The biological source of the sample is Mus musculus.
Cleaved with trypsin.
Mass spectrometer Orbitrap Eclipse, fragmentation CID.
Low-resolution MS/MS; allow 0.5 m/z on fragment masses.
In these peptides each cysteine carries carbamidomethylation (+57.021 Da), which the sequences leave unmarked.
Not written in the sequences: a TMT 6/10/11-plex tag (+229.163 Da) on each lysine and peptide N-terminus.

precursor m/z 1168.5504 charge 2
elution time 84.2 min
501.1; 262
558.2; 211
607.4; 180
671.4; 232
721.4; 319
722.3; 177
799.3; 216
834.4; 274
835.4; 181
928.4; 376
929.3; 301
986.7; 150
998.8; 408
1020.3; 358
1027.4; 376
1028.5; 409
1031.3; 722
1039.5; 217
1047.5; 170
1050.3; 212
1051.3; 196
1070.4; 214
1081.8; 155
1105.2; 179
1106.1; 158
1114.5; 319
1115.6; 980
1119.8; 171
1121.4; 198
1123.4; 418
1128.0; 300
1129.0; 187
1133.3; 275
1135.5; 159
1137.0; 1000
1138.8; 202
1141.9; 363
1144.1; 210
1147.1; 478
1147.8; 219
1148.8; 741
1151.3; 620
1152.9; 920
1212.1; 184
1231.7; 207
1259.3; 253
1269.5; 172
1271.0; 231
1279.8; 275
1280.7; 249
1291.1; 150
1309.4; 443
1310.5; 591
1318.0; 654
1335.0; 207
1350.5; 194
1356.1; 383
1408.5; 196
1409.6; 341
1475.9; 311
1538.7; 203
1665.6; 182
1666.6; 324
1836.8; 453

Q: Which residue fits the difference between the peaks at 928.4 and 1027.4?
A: The observed gap, 99.0, agrees with the residue mass of valine (V), 99.1.

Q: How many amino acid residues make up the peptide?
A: The peptide is 19 residues long.

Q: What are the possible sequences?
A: AAEGIQEVSTACTWNGRPC [0.99]

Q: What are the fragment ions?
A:
1309.4,y11
928.4,b7
1027.4,b8
1114.5,b9
501.1,b3
671.4,b5
799.3,b6
1050.3,y8
558.2,b4
1121.4,y9
1408.5,y12
1665.6,y14
1269.5,b11-NH3

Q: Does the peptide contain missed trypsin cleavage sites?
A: Zero.

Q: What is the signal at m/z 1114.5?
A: m/z 1114.5, ion b9, the first 9 residues (AAEGIQEVS), charge 1+.

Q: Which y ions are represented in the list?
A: y8, y9, y11, y12 and y14.